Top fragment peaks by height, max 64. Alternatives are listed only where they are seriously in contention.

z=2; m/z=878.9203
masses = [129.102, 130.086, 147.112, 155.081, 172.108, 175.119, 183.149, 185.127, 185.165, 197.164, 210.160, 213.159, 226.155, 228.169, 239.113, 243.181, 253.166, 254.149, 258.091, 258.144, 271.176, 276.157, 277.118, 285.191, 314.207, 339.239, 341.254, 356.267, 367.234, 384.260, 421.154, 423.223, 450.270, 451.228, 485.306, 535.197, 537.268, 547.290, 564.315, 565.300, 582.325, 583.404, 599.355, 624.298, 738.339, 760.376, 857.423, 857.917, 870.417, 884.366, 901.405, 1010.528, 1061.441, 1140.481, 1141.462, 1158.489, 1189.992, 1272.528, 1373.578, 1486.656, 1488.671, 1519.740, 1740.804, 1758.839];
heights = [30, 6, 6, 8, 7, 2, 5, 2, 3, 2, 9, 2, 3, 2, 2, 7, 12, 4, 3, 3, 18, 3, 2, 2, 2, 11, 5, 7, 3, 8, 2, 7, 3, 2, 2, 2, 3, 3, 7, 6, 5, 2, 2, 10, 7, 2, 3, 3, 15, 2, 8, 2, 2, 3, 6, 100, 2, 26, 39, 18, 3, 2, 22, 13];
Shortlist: {"[Carbamyl]-KVITNPC[Carbamidomethyl]YNSNFEK": "fairly high, 85%"}
Mods: carbamylation on the N-terminus and carbamidomethylation on C7; Formula: C76H117N21O25S; Theoretical neutral mass: 1755.8250 Da; Mass error: +0.6 ppm; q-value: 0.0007; Source protein: Uncharacterized protein (NEMVEDRAFT_v1g236715, A7RX67); Precursor neutral mass: 1755.826 Da; Order taken from the database: none
Peaks accounted for: {"y1-H2O": 129.102, "y1-NH3": 130.086, "y1": 147.112, "b1": 172.108, "internal-VI-CO": 185.165, "internal-VI": 213.159, "a2": 243.181, "b2-H2O": 253.166, "b2-NH3": 254.149, "internal-PC[Carbamidomethyl]": 258.091, "y2-H2O": 258.144, "b2": 271.176, "y2": 276.157, "internal-FE": 277.118, "internal-VIT": 314.207, "a3": 356.267, "b3-NH3": 367.234, "b3": 384.260, "internal-PC[Carbamidomethyl]Y": 421.154, "y3": 423.223, "b4": 485.306, "internal-NPC[Carbamidomethyl]Y": 535.197, "y4": 537.268, "b5-NH3": 582.325, "b5": 599.355, "y5": 624.298, "y6": 738.339, "parent-NH3 2+": 870.417, "y7-NH3": 884.366, "y7": 901.405, "y8": 1061.441, "y9-H2O": 1140.481, "y9-NH3": 1141.462, "y9": 1158.489, "y10": 1272.528, "y11": 1373.578, "y12": 1486.656}

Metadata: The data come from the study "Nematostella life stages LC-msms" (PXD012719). The specimen is from Nematostella vectensis. The protease used was trypsin. The mass spectrometer used for acquisition was Q Exactive. Peaks come from MaxQuant's processed lists, in which most multiply charged fragments are given as 1+.